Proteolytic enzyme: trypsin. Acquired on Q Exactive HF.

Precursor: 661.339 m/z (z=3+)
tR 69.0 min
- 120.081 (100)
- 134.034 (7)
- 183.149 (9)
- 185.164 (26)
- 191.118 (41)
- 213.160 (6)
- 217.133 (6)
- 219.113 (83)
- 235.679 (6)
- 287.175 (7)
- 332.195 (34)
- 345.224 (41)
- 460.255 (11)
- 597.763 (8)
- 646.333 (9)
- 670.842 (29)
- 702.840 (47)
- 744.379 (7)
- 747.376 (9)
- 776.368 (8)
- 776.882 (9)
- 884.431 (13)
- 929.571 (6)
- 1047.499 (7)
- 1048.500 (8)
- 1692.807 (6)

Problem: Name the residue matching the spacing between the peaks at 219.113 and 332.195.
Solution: Spacing 113.082 -> leucine or isoleucine (L/I), residue mass 113.084.

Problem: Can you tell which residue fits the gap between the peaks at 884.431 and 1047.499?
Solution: Measured gap 163.068 versus residue mass 163.063: a match to tyrosine (Y).

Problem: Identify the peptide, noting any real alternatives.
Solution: FALVFPLM[+15.9949]YHTWN[+0.9840]GIR, probability 98%

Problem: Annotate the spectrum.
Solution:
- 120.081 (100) [immonium F]
- 134.034 (7) [unassigned]
- 183.149 (9) [unassigned]
- 185.164 (26) [int LV-28]
- 191.118 (41) [a(2)]
- 213.160 (6) [int LV]
- 217.133 (6) [unassigned]
- 219.113 (83) [b(2)]
- 235.679 (6) [unassigned]
- 287.175 (7) [unassigned]
- 332.195 (34) [b(3)]
- 345.224 (41) [y(3)]
- 460.255 (11) [y(4)]
- 597.763 (8) [y(9)^2]
- 646.333 (9) [y(5)]
- 670.842 (29) [y(11)-64^2]
- 702.840 (47) [y(11)^2]
- 744.379 (7) [unassigned]
- 747.376 (9) [y(6)]
- 776.368 (8) [y(12)^2]
- 776.882 (9) [unassigned]
- 884.431 (13) [y(7)]
- 929.571 (6) [unassigned]
- 1047.499 (7) [y(8)]
- 1048.500 (8) [y(8) 13C]
- 1692.807 (6) [unassigned]